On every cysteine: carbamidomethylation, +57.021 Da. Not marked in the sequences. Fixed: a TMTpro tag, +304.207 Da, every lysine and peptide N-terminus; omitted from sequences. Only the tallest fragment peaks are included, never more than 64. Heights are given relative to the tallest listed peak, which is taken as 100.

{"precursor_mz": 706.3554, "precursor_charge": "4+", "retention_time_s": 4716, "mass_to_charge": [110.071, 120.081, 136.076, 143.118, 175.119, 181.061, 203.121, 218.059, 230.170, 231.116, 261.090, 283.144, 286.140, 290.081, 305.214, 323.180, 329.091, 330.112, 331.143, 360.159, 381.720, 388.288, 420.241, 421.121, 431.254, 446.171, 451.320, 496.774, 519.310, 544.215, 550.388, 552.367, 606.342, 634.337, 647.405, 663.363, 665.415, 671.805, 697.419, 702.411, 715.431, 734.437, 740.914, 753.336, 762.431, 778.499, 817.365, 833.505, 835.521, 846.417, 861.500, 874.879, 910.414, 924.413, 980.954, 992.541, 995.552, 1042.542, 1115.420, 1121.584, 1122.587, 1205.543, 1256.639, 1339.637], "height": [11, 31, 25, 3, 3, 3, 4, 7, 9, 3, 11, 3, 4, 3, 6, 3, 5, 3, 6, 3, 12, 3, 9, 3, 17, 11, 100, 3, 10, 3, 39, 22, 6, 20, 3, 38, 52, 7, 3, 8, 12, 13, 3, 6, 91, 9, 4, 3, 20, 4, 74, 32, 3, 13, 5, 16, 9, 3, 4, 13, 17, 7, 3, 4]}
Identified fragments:
451.32: y1 +K
552.37: y2 +T
715.43: y3 +Y
420.24: b1 +D
519.31: b2 +V
634.34: b3 +D
846.42: b5 +PD
1205.54: b8 +CAQ
671.81: b9(2+) +H
753.34: b10(2+) +Y
817.37: b11(2+) +Q
874.88: b12(2+) +D
924.41: b13(2+) +V
980.95: b14(2+) +L
697.42: y3-H2O
606.34: a3
544.22: int HYQD
110.07: imm(H)
120.08: imm(F)
136.08: imm(Y)
305.21: cleaved tag
Likeliest peptide: DVDPDCAQHYQDVLFYTK
Chance of being right: 0.99
Lower-ranked matches: none in contention
Mods: only the fixed ones | Elemental formula: C114[13C]14H190N26[15N]4O39S | Calculated monoisotopic mass: 2821.3878 Da | Share of listed intensity explained: 38% | Bond coverage: 14 of 17 | Measured neutral mass: 2821.392 Da | Order taken from the database: P4-D5, C6-Q8

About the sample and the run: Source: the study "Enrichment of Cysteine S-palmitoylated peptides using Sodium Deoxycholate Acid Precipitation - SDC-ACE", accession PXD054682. Species listed for the study: Acyrthosiphon pisum and Mus musculus. Proteolysis was carried out with trypsin. Ion dissociation was performed by HCD.